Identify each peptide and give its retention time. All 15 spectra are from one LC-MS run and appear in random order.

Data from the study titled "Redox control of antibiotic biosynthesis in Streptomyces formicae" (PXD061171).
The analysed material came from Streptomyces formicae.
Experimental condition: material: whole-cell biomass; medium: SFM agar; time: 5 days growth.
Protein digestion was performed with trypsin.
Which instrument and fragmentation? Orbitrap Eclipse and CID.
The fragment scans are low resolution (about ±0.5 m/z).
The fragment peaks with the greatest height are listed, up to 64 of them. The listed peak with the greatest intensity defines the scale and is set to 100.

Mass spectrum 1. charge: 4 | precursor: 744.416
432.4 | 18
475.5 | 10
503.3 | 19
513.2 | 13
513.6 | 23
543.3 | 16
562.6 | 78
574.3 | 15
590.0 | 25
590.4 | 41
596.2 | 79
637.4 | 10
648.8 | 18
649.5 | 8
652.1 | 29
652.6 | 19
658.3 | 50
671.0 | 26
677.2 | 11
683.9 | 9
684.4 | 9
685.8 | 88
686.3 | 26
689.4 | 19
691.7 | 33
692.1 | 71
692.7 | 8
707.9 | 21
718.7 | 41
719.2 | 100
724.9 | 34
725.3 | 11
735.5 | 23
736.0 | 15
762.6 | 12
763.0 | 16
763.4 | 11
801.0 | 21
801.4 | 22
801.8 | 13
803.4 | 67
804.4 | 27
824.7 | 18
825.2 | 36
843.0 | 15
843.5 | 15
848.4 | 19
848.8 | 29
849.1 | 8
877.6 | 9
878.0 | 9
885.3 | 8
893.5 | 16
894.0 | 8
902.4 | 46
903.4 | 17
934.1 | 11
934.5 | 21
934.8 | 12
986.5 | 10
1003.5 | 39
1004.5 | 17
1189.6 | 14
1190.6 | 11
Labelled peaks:
432.4 → y4
503.3 → y5
543.3 → b5^2
574.3 → y6
596.2 → b3 or b11^3
658.3 → b12^3
689.4 → y7
692.1 → b13^3
719.2 → y13^2
724.9 → b14^3
803.4 → y8
804.4 → y8 M+1
893.5 → b11^2
902.4 → y9
903.4 → y9 M+1
986.5 → b12^2 or y10-NH3
1003.5 → y10
1004.5 → y10 M+1
1189.6 → y11
1190.6 → y11 M+1
Best candidate: [TMTpro]-GPHGK[TMTpro]PLEIFTWTVNDAASAVR, 0.99
Recorded at 89.0 min

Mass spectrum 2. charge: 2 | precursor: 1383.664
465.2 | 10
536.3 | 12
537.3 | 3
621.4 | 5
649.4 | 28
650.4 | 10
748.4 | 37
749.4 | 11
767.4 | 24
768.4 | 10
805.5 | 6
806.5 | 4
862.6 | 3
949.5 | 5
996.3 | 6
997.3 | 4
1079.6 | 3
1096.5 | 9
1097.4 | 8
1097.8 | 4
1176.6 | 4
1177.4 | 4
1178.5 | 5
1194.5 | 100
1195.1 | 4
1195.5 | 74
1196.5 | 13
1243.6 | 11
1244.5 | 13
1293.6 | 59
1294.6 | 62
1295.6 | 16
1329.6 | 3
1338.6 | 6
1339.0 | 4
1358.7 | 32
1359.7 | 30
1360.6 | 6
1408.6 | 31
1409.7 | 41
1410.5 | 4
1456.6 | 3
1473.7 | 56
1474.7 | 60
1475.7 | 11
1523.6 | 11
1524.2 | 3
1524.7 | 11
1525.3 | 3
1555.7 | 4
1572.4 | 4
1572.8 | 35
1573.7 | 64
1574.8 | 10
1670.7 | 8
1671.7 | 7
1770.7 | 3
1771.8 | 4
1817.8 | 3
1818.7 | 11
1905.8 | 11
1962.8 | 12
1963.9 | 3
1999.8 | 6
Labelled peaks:
465.2 → b1
536.3 → b2
537.3 → b2 M+1
621.4 → a3
649.4 → b3
650.4 → b3 M+1
748.4 → b4
749.4 → b4 M+1
767.4 → y6
768.4 → y6 M+1
805.5 → b5
806.5 → b5 M+1
862.6 → b6
949.5 → b7
996.3 → y9
997.3 → y9 M+1
1096.5 → b8
1176.6 → y11-H2O
1177.4 → y11-NH3
1194.5 → y11
1243.6 → b9
1293.6 → y12
1358.7 → b10
1359.7 → b10 M+1
1408.6 → y13
1456.6 → b11-NH3
1473.7 → b11
1474.7 → b11 M+1
1523.6 → y14
1555.7 → b12-NH3
1572.8 → b12
1670.7 → y15
1671.7 → y15 M+1
1770.7 → b14
1771.8 → b14 M+1
1817.8 → y16
1999.8 → b17
Best candidate: [TMTpro]-C[Carbamidomethyl]ALVGGSFFDDVPTGGDVYC[Carbamidomethyl]VAR, 0.99
Recorded at 90.7 min

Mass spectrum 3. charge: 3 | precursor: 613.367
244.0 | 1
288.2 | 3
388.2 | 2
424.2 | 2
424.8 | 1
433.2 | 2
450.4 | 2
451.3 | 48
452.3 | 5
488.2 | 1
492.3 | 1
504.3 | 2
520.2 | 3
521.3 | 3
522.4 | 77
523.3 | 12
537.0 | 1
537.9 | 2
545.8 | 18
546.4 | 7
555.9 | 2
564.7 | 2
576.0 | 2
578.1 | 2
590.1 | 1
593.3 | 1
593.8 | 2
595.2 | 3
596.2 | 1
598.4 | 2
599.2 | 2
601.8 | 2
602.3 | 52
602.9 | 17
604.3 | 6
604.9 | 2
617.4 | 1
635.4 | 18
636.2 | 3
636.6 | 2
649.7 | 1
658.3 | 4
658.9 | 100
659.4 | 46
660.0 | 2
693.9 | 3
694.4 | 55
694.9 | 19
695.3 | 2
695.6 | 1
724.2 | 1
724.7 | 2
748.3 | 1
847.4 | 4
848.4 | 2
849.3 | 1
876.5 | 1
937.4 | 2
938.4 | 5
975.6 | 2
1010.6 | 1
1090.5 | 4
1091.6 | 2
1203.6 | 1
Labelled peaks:
451.3 → y1
452.3 → y1 M+1
504.3 → y2-H2O
522.4 → y2
523.3 → y2 M+1
545.8 → y7^2 or b7^2
546.4 → b2
602.3 → b8^2
635.4 → y3
636.2 → y3 M+1
658.9 → b9^2
694.4 → b10^2
847.4 → b5
848.4 → b5 M+1
1090.5 → b7
1091.6 → b7 M+1
Best candidate: [TMTpro]-QISDVQDLIAK[TMTpro], 0.99
Recorded at 79.8 min

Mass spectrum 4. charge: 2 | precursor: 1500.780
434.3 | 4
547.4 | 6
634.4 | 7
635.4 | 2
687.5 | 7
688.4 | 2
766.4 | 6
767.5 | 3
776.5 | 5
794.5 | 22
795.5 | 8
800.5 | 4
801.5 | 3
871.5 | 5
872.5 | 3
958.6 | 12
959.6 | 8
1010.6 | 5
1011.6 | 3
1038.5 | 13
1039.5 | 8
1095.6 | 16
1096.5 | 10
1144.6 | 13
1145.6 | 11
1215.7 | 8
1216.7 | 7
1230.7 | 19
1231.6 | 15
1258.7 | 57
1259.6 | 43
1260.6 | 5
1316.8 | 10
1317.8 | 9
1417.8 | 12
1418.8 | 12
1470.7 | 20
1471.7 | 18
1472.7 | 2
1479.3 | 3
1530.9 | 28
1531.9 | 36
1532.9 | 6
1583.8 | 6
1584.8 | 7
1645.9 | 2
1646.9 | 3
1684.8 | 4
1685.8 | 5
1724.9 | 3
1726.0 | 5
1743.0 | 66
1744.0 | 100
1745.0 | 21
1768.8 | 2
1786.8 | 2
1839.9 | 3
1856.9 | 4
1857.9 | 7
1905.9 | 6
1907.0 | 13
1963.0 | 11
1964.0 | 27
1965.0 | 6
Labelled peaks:
434.3 → b1
547.4 → b2
634.4 → b3
635.4 → b3 M+1
687.5 → y7
688.4 → y7 M+1
766.4 → a4
776.5 → b4-H2O
794.5 → b4
795.5 → b4 M+1
800.5 → y8
801.5 → y8 M+1
871.5 → y9
872.5 → y9 M+1
958.6 → y10
959.6 → y10 M+1
1010.6 → a6
1038.5 → b6
1039.5 → b6 M+1
1095.6 → b7
1096.5 → b7 M+1
1144.6 → y11
1145.6 → y11 M+1
1215.7 → y12
1216.7 → y12 M+1
1230.7 → a8
1258.7 → b8
1259.6 → b8 M+1
1316.8 → y13
1317.8 → y13 M+1
1417.8 → y14
1418.8 → y14 M+1
1470.7 → b10
1471.7 → b10 M+1
1530.9 → y15
1583.8 → b11
1584.8 → b11 M+1
1645.9 → y16
1684.8 → b12
1685.8 → b12 M+1
1724.9 → y17-H2O
1726.0 → y17-NH3
1743.0 → y17
1768.8 → b13-NH3
1839.9 → b14-NH3
1856.9 → b14
1905.9 → y18
1963.0 → y19
Best candidate: [TMTpro]-ELSC[Carbamidomethyl]PFGYPDLTTAWSALGATGLLR, 0.99
Recorded at 109.5 min

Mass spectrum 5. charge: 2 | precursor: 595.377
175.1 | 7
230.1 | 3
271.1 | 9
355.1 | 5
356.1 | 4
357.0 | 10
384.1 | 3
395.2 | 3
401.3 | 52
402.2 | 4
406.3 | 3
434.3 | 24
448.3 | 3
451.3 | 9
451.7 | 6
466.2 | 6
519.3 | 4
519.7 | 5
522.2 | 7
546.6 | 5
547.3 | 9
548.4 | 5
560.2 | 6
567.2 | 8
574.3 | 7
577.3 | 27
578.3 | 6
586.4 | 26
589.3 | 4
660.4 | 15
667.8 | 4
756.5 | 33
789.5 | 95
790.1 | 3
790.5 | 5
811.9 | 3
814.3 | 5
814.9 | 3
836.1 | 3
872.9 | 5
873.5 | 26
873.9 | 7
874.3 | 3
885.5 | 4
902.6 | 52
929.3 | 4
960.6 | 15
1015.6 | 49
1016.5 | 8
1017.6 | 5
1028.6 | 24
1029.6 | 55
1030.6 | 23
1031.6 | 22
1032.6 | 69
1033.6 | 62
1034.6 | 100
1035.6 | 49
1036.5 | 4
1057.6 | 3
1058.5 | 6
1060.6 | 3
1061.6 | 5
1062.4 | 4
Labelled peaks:
175.1 → y1
271.1 → y2-NH3
401.3 → y3
402.2 → y3 M+1
406.3 → a1
434.3 → b1
519.3 → a2
547.3 → b2
586.4 → p-H2O^2
660.4 → b3
756.5 → y6
789.5 → b4
902.6 → b5
1015.6 → b6
1016.5 → b6 M+1
Best candidate: [TMTpro]-ELLEILR, 0.99
Recorded at 90.5 min

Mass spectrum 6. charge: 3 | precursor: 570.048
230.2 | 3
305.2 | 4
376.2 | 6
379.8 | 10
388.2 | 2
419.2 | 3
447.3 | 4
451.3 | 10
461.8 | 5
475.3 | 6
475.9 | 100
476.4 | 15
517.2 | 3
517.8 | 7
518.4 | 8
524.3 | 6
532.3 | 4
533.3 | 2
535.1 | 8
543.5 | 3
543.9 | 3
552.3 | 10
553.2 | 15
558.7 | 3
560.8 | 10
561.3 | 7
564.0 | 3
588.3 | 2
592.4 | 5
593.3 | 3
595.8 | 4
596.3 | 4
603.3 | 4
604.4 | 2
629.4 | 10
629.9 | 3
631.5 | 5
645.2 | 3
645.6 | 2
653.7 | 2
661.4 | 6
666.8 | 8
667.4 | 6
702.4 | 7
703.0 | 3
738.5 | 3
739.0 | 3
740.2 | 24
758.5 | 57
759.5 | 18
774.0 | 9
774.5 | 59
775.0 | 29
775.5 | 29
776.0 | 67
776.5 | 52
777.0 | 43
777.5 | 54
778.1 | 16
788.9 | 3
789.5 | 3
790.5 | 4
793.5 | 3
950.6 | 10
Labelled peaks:
376.2 → b1
379.8 → y4^2
419.2 → a2
447.3 → b2
451.3 → y1
475.9 → b4^2
518.4 → b3
524.3 → b5^2
629.4 → b7^2
631.5 → y6^2
661.4 → y3
758.5 → y4
759.5 → y4 M+1
950.6 → b4
Best candidate: [TMTpro]-AAAK[TMTpro]PPLK[TMTpro], 0.99
Recorded at 52.2 min

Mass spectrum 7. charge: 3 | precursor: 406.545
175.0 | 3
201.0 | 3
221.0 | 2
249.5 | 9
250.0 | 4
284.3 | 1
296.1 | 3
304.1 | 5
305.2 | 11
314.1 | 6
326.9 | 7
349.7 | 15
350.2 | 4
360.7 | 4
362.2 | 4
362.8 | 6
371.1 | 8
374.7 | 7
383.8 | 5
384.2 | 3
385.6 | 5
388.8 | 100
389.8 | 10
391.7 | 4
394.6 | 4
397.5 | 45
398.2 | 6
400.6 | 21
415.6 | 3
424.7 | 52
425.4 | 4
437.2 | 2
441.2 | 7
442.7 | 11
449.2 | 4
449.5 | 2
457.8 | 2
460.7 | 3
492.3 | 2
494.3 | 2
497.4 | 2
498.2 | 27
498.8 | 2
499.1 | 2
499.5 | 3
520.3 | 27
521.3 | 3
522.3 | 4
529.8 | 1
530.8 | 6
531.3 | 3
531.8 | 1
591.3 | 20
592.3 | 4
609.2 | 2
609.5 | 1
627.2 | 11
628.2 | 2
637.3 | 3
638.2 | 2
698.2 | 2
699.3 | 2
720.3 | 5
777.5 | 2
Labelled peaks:
175.0 → y1
249.5 → y4^2
296.1 → b4^2
304.1 → y2
305.2 → y5-H2O^2
314.1 → y5^2
349.7 → y6^2
360.7 → b5^2
400.6 → p-H2O^3
441.2 → y3
449.2 → b2
498.2 → y4
520.3 → b3
521.3 → b3 M+1
522.3 → b8^2
591.3 → b4
592.3 → b4 M+1
627.2 → y5
628.2 → y5 M+1
720.3 → b5
777.5 → b6
Best candidate: [TMTpro]-SGAAEGHER, 0.99
Recorded at 20.9 min

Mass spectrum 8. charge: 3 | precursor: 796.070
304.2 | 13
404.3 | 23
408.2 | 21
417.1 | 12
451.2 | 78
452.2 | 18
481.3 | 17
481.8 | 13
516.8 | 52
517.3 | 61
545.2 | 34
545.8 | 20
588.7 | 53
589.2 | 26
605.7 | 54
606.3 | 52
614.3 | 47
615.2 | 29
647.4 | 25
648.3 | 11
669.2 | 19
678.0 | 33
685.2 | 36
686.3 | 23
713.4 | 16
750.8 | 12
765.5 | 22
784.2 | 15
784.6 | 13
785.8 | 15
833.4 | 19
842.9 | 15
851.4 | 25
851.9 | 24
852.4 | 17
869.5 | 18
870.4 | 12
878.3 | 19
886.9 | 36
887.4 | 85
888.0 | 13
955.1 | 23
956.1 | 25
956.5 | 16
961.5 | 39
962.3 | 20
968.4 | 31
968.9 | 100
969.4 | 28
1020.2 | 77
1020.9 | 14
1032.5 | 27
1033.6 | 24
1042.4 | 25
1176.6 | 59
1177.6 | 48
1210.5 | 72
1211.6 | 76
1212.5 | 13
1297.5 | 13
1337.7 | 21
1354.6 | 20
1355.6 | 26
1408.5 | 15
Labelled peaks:
304.2 → y2
404.3 → b1
451.2 → y3
452.2 → y3 M+1
588.7 → b9^2
605.7 → y10^2
614.3 → y4
647.4 → b4
648.3 → b4 M+1
678.0 → y12^2
685.2 → y5
713.4 → y13^2
833.4 → b5
851.9 → b14^2
869.5 → y7
887.4 → b15^2
961.5 → b6
968.9 → b16^2
1032.5 → b7
1176.6 → b9
1177.6 → b9 M+1
1210.5 → y10
1297.5 → y11
1354.6 → y12
Best candidate: [TMTpro]-VVGSWQAGSPDEALAYFER, 0.99
Recorded at 91.4 min

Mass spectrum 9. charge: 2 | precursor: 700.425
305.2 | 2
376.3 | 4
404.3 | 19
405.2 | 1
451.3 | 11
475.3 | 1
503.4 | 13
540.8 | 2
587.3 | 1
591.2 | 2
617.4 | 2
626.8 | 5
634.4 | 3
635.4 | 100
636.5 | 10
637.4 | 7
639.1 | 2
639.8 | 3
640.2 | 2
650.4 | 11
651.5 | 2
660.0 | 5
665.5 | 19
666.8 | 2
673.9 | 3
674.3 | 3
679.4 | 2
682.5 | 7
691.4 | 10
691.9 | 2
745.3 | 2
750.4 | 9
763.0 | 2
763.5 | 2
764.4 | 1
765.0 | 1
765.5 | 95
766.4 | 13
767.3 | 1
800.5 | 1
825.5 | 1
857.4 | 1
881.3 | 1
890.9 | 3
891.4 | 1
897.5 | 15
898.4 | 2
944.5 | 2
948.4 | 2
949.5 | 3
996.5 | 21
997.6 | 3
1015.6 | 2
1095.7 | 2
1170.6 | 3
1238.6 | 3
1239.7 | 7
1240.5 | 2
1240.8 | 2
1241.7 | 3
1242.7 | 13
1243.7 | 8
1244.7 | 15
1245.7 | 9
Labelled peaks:
376.3 → a1
404.3 → b1
405.2 → b1 M+1
451.3 → y1
503.4 → b2
635.4 → y3
636.5 → y3 M+1
650.4 → b3
651.5 → b3 M+1
691.4 → p-H2O^2
750.4 → y4
765.5 → b4
766.4 → b4 M+1
897.5 → y5
898.4 → y5 M+1
949.5 → b6
996.5 → y6
997.6 → y6 M+1
Best candidate: [TMTpro]-VVFDPSK[TMTpro], 0.99
Recorded at 68.9 min

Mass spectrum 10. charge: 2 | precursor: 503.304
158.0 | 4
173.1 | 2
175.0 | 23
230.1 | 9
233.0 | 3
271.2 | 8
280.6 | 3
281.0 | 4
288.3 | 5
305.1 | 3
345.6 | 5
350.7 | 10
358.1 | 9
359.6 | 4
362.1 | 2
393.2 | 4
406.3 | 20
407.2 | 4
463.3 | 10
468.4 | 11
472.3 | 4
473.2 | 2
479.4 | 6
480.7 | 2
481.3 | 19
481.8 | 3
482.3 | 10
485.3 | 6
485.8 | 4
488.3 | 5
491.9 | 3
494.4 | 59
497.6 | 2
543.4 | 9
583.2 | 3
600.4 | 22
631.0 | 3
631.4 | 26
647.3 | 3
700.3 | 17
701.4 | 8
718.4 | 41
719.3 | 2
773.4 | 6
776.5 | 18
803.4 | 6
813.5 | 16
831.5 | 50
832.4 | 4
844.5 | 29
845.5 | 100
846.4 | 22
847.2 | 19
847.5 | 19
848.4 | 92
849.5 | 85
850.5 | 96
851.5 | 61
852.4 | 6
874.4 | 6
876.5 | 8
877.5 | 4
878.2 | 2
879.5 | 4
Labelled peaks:
158.0 → y1-NH3
175.0 → y1
271.2 → y2-NH3
288.3 → y2
358.1 → y3-NH3
406.3 → b1
407.2 → b1 M+1
463.3 → b2
494.4 → p-H2O^2
543.4 → y5
600.4 → y6
631.4 → b4
700.3 → b5-H2O
701.4 → b5-H2O M+1
718.4 → b5
719.3 → b5 M+1
813.5 → b6-H2O
831.5 → b6
832.4 → b6 M+1
Best candidate: [TMTpro]-TGPASLR, 0.95
Recorded at 43.2 min

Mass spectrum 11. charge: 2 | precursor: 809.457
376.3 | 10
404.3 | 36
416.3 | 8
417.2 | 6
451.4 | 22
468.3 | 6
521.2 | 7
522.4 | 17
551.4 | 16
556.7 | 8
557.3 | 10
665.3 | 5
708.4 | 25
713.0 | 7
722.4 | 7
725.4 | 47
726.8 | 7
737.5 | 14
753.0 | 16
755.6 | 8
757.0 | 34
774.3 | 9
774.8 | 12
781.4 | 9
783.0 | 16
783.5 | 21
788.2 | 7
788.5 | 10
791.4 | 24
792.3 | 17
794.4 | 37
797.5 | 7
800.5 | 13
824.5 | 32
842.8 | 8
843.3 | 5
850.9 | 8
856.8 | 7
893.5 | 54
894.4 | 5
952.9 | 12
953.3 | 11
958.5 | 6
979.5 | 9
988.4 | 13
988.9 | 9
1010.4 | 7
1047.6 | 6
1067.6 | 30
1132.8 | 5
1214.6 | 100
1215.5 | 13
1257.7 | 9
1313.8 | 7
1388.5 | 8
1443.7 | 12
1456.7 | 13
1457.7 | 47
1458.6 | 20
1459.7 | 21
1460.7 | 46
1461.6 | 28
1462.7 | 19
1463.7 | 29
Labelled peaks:
376.3 → a1
404.3 → b1
468.3 → y8-H2O^2
551.4 → b2
665.3 → b4
708.4 → y6-NH3
725.4 → y6
794.4 → b5
800.5 → p-H2O^2
824.5 → y7
893.5 → b6
894.4 → b6 M+1
1010.4 → y9
1047.6 → b8
1067.6 → y10
1214.6 → y11
1215.5 → y11 M+1
1257.7 → b10
1443.7 → b11
Best candidate: [TMTpro]-VFGGEVPGPIWR, 0.99
Recorded at 88.8 min

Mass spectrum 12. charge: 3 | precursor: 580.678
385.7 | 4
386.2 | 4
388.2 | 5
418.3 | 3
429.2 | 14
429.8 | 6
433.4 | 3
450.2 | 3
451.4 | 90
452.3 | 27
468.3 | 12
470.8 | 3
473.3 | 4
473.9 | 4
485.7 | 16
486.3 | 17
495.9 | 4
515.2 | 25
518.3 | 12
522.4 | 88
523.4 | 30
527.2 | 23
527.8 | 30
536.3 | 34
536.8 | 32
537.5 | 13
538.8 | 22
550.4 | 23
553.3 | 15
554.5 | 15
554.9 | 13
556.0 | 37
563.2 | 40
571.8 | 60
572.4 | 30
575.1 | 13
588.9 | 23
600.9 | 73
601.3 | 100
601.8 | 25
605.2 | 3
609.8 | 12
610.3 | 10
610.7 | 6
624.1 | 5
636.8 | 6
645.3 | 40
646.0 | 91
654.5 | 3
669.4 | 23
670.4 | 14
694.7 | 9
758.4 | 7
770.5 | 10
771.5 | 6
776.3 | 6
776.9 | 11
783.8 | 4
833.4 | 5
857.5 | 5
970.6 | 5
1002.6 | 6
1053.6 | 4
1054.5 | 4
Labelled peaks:
385.7 → y4^2
429.2 → b6^2
451.4 → y1
452.3 → y1 M+1
485.7 → b7^2
518.3 → a3
522.4 → y2
523.4 → y2 M+1
536.3 → b8^2
575.1 → p-H2O^3
588.9 → y8-H2O^2
600.9 → b9-H2O^2
609.8 → b9^2
645.3 → b10^2
669.4 → y3
758.4 → b5
770.5 → y4
771.5 → y4 M+1
857.5 → b6
970.6 → b7
1053.6 → b8-H2O
Best candidate: [TMTpro]-SGPPDVLTFAK[TMTpro], 0.99
Recorded at 81.1 min

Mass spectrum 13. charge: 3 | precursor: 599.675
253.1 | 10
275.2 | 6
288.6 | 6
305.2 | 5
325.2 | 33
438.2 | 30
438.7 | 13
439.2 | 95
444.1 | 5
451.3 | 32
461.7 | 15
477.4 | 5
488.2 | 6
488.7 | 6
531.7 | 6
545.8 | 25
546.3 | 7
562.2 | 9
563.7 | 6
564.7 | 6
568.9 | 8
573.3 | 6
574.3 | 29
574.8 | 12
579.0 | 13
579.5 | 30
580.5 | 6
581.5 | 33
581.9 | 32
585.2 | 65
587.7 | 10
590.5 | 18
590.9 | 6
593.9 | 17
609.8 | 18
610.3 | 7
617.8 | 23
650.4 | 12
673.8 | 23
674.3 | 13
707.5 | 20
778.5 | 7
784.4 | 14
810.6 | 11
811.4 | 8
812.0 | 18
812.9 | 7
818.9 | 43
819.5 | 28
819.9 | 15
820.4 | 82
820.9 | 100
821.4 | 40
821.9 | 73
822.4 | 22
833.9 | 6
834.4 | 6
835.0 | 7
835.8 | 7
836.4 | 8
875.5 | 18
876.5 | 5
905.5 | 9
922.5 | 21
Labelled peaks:
438.2 → y6^2
451.3 → y1
461.7 → b6^2
488.7 → y7^2
545.8 → b8^2
579.5 → y2
580.5 → y2 M+1
593.9 → p-H2O^3
609.8 → b10^2
650.4 → y3
673.8 → b11^2
707.5 → y4
778.5 → y5
875.5 → y6
876.5 → y6 M+1
922.5 → b6
Best candidate: [TMTpro]-RDGSTTPAGAQK[TMTpro], 0.99
Recorded at 35.7 min

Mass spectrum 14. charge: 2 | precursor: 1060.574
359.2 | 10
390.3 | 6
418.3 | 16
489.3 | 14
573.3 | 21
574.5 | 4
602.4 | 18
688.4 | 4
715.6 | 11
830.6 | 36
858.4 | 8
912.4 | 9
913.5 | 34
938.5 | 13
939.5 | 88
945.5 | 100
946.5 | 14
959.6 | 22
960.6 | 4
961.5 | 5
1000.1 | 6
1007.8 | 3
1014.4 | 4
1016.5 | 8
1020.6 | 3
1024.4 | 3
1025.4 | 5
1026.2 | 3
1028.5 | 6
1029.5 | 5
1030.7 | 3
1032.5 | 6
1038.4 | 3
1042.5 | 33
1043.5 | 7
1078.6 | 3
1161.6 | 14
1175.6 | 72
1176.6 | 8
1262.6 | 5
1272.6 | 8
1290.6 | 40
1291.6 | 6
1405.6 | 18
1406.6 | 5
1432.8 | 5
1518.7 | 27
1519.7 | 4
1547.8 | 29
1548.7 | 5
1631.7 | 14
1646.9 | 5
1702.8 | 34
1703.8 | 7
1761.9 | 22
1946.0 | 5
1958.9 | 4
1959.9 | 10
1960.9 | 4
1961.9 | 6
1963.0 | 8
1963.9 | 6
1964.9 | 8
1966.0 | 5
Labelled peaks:
359.2 → y3
390.3 → a1
418.3 → b1
489.3 → b2
573.3 → y5
602.4 → b3
688.4 → y6
715.6 → b4
830.6 → b5
858.4 → y8
945.5 → y9
946.5 → y9 M+1
959.6 → b6
960.6 → b6 M+1
1032.5 → a7
1042.5 → b7-H2O
1161.6 → y11
1175.6 → b8
1176.6 → b8 M+1
1262.6 → b9
1272.6 → y12-H2O
1290.6 → y12
1291.6 → y12 M+1
1405.6 → y13
1406.6 → y13 M+1
1432.8 → b11
1518.7 → y14
1519.7 → y14 M+1
1547.8 → b12
1548.7 → b12 M+1
1631.7 → y15
1646.9 → b13
1702.8 → y16
1703.8 → y16 M+1
1761.9 → b14
1946.0 → b16
Best candidate: [TMTpro]-IAILDETDSGLDVDALR, 0.99
Recorded at 91.4 min

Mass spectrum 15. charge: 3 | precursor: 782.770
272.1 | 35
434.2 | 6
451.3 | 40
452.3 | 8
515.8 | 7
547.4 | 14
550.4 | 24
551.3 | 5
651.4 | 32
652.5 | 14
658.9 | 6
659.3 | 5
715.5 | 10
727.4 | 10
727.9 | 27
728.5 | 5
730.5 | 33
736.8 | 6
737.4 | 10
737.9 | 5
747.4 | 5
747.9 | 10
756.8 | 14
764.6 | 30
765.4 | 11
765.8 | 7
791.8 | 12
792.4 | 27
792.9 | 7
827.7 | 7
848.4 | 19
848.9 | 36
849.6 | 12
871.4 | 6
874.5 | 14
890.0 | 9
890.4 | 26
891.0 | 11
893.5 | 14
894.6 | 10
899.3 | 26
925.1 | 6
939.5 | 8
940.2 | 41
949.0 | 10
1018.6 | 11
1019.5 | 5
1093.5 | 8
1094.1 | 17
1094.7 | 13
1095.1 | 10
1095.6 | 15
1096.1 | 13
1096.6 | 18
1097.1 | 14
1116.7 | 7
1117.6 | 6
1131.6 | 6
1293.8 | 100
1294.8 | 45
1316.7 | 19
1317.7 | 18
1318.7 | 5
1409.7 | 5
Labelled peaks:
451.3 → y1
452.3 → y1 M+1
515.8 → y6^2
550.4 → y2
551.3 → y2 M+1
651.4 → y3
652.5 → y3 M+1
658.9 → b9^2
727.4 → b10^2
736.8 → y10^2
764.6 → y4
765.4 → y4 M+1
791.8 → b11^2
848.9 → b12^2
874.5 → b5
890.0 → b13-H2O^2
893.5 → y5
899.3 → b13^2
939.5 → b14-H2O^2
949.0 → b14^2
1116.7 → b7
1117.6 → b7 M+1
1316.7 → b9
1317.7 → b9 M+1
Best candidate: [TMTpro]-HVFADIEAEHELTVK[TMTpro], 0.99
Recorded at 71.0 min